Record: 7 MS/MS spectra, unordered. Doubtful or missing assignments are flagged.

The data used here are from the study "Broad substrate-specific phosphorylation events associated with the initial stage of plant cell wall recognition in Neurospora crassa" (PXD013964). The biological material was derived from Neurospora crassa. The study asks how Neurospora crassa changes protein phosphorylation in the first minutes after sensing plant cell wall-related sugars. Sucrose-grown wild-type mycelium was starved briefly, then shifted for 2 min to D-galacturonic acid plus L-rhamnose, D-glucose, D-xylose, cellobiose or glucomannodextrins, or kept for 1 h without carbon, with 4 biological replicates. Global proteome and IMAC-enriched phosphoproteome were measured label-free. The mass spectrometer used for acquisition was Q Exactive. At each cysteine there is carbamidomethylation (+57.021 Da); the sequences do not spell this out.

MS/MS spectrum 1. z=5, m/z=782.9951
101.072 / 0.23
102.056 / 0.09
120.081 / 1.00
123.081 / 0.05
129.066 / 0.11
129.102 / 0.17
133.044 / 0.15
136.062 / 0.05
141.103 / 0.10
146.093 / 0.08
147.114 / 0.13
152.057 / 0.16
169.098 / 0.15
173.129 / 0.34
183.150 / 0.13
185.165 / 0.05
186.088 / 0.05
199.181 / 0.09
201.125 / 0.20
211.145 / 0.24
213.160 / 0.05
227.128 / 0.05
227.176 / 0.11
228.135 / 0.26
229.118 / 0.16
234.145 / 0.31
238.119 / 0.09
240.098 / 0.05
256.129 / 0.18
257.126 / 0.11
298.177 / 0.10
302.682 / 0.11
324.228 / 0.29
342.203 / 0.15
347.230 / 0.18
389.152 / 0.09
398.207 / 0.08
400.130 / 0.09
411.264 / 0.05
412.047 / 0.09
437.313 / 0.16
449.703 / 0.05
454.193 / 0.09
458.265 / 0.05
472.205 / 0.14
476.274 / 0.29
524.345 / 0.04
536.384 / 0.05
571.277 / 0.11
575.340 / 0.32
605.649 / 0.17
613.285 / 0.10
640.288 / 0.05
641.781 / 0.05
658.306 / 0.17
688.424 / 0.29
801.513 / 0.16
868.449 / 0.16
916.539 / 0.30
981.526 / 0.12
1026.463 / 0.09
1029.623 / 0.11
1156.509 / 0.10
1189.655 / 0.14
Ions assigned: no assignments
Potential peptides: no confident match

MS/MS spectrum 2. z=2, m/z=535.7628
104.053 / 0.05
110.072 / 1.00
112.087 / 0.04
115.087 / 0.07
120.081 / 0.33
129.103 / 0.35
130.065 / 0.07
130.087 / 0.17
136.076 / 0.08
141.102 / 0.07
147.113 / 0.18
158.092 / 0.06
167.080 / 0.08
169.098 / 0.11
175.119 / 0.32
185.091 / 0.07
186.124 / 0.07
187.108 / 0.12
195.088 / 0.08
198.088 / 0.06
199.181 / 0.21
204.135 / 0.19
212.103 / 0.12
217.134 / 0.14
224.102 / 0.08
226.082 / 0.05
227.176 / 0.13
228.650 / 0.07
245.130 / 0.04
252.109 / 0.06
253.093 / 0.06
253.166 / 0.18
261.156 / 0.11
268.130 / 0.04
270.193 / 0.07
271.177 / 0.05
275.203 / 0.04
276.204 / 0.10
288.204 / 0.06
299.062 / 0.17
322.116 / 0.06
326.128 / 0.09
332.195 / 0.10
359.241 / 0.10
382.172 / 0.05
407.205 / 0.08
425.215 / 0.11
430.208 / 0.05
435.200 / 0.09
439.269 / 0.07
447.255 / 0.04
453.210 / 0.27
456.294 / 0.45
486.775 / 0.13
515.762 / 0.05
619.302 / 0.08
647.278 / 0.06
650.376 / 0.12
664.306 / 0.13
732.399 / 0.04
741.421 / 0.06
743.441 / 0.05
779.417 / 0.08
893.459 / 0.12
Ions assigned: no assignments
Potential peptides: unassigned

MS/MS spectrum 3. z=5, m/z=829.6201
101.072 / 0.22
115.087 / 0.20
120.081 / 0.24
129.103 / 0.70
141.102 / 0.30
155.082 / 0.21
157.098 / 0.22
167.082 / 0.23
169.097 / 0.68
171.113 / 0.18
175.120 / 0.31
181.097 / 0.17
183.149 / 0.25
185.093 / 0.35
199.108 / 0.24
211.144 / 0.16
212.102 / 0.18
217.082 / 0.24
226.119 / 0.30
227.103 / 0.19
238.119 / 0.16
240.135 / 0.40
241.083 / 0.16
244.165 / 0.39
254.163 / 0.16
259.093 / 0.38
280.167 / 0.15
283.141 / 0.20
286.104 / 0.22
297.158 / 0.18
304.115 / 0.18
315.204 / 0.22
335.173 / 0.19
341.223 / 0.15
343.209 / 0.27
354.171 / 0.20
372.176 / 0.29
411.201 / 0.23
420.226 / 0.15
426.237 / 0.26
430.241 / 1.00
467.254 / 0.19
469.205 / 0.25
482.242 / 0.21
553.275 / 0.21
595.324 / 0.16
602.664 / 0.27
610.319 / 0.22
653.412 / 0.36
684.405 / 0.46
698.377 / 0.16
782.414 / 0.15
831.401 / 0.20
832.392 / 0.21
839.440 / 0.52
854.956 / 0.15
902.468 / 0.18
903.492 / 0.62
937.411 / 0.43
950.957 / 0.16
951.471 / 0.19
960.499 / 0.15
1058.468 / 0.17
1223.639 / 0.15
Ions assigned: no assignments
Potential peptides: unassigned

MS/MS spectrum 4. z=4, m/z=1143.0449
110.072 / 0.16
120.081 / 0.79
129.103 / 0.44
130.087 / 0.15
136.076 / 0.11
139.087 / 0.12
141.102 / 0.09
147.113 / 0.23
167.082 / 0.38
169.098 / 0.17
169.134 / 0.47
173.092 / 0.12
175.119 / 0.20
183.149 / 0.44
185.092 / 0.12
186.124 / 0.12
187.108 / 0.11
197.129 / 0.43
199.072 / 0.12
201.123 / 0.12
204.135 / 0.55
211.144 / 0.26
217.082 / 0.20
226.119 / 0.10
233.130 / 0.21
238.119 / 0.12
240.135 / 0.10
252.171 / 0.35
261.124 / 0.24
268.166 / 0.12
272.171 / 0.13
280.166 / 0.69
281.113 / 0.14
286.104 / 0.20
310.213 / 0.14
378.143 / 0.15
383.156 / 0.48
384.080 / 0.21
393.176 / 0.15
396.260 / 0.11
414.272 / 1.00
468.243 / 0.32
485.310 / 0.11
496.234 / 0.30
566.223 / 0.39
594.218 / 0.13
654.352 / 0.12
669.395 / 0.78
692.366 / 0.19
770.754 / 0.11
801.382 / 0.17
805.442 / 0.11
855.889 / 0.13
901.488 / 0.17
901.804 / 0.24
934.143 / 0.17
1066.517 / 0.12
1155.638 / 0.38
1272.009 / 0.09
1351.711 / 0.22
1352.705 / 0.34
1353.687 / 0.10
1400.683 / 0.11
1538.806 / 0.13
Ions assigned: no assignments
Potential peptides: none found

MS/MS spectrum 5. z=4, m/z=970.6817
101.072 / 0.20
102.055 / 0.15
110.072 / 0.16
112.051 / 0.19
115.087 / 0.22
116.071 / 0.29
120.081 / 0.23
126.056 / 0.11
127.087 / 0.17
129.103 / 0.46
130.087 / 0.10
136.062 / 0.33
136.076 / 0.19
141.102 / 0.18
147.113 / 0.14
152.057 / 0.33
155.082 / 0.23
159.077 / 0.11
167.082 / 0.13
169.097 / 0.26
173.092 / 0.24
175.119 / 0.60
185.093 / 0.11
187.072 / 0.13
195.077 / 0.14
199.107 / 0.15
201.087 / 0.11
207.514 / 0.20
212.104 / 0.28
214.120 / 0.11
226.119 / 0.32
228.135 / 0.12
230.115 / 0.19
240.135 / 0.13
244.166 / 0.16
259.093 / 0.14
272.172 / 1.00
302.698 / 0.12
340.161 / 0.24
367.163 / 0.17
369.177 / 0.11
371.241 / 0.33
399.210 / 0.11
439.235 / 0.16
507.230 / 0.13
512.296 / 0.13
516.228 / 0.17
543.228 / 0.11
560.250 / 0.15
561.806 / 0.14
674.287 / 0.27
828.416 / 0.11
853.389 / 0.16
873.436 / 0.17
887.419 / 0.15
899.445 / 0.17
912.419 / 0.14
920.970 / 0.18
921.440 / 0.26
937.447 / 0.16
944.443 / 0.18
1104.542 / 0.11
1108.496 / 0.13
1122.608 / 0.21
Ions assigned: no assignments
Potential peptides: none found

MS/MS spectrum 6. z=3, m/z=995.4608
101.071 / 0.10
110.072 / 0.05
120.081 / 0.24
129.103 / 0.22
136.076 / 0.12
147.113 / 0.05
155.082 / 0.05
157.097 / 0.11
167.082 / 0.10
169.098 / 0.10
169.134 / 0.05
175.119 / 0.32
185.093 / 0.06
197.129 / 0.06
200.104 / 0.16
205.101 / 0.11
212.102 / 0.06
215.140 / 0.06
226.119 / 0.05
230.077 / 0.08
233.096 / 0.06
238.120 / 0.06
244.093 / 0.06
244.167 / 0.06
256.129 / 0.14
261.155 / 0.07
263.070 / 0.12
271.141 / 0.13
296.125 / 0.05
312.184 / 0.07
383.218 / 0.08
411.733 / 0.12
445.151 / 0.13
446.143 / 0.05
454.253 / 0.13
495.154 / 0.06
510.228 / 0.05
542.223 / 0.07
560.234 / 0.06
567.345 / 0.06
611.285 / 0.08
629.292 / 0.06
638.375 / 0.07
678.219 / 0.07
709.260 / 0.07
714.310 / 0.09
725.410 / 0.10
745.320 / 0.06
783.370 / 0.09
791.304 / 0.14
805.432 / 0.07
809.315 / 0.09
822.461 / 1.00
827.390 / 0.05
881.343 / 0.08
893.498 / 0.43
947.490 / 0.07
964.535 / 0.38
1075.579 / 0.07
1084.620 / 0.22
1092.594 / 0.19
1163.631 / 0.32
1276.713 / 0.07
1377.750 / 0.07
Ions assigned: no assignments
Potential peptides: not identified

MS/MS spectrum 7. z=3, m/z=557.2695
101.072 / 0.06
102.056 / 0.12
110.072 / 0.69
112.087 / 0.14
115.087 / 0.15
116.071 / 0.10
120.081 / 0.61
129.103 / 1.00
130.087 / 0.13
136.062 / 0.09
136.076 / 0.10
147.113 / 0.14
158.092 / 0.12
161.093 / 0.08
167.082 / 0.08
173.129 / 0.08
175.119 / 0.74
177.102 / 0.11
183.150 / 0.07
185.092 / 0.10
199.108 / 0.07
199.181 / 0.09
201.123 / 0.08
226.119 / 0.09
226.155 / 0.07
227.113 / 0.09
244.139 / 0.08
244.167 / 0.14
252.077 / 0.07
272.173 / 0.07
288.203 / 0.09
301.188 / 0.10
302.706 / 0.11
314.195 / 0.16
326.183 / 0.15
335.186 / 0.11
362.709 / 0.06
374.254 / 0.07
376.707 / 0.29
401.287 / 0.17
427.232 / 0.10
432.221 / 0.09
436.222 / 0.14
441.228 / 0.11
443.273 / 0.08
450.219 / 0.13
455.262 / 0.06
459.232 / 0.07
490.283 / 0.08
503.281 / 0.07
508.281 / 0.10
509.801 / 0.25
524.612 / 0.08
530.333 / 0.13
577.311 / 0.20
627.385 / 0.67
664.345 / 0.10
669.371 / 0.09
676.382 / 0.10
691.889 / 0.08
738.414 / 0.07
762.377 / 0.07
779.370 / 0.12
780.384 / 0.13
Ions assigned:
  175.12 y1
  288.20 y2
  401.29 y3
  530.33 y4
  627.39 y5
  314.20 y5++
  244.14 b2
  158.09 y1-NH3
  738.41 y6-H2O
  227.11 b2-NH3
  669.37 b6-H3PO4
  335.19 b6-H3PO4++
  524.61 precursor-H3PO4+++
  102.06 Imm-E
  112.09 Imm-R-NH3
Potential peptides:
1. SRIS(ph)KDM(ox)EPELLR [good]
2. S(ph)RISKDM(ox)EPELLR [speculative]
Modified residues: phosphorylation on S4 and oxidation on M7
Elemental formula: C66H117N20O26PS
Share of listed intensity explained: 29%
Bond coverage: 6 of 12
Order not fixed by the main ion series: S1-R2, I3-E8